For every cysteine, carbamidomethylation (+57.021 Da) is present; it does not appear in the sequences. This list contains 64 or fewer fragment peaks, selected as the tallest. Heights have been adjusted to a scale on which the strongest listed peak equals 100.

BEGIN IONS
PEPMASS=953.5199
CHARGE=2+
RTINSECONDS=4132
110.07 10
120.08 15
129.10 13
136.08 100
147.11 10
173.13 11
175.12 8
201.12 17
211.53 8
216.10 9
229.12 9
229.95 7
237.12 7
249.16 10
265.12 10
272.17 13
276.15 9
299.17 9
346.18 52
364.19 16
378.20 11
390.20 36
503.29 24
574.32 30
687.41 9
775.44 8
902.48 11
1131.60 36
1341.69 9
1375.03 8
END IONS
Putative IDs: {"VTYLANLTQSQIALNEK": "confident"}
Modifications: none; Elemental formula: C84H140N22O28; Theoretical neutral mass: 1905.0207 Da; Matched intensity: 83%; Backbone bonds with an ion: 10 of 16; Protein: Eukaryotic translation initiation factor 3 subunit F (EIF3F, O00303); Residues: 337-353; Measured neutral mass: 1905.025 Da; Residues whose order the peaks leave open: V1-T2, L4-L7, T8-Q9, S10-Q11
Fragment ions: 136.08 immonium Y; 346.18 b3-H2O; 390.20 y3; 1131.60 y10; 574.32 y5; 503.29 y4; 201.12 b2; 364.19 b3; 129.10 y1-H2O; 173.13 a2; 902.48 y8; 378.20 int. TYL; 265.12 int. TY; 147.11 y1; 1341.69 y12-NH3; 216.10 int. QS; 299.17 int. LAN; 687.41 y6; 276.15 y2; 775.44 b7; 237.12 int. TY-CO

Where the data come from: The sample was obtained from Homo sapiens. Recorded for this sample: material: colon tissue; method: LC-MS/MS, Q Exactive HF. Spectra were acquired by HCD fragmentation.